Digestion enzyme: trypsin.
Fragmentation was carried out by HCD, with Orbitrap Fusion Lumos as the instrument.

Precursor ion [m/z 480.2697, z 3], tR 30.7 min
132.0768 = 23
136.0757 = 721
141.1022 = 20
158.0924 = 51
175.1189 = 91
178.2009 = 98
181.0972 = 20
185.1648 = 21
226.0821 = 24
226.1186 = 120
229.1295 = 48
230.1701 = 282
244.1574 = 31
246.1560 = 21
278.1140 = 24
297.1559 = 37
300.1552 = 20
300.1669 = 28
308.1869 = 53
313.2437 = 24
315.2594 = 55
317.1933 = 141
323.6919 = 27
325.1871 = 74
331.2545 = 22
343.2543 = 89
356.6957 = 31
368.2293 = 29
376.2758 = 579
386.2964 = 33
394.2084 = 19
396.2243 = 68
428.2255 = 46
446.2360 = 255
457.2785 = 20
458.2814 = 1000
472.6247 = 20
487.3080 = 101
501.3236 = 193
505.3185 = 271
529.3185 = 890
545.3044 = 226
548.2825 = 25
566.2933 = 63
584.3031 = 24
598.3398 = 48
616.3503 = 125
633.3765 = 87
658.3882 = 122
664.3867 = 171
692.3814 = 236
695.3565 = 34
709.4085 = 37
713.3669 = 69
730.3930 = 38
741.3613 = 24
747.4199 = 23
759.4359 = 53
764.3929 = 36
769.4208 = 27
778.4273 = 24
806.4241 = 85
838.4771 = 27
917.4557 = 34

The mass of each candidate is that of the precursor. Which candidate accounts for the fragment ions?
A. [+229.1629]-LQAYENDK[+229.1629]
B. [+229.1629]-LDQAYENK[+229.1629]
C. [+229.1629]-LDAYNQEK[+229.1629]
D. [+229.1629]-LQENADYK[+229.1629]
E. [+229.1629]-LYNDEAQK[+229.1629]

C - [+229.1629]-LDAYNQEK[+229.1629]. Matched b and y fragment ions: 3 for A, 3 for B, 10 for C, 2 for D and 2 for E.

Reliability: 99%
Ions assigned:
136.0757 → Y immonium
230.1701 → tag ion
244.1574 → y_2-H2O++
278.1140 → int YN
308.1869 → y_3-H2O++
315.2594 → a_1
317.1933 → y_3++
343.2543 → b_1
376.2758 → y_1
458.2814 → b_2
487.3080 → y_2-H2O
501.3236 → a_3
505.3185 → y_2
529.3185 → b_3
616.3503 → y_3-NH3
633.3765 → y_3
664.3867 → a_4
692.3814 → b_4
730.3930 → y_4-NH3
747.4199 → y_4
778.4273 → a_5
806.4241 → b_5
917.4557 → b_6-NH3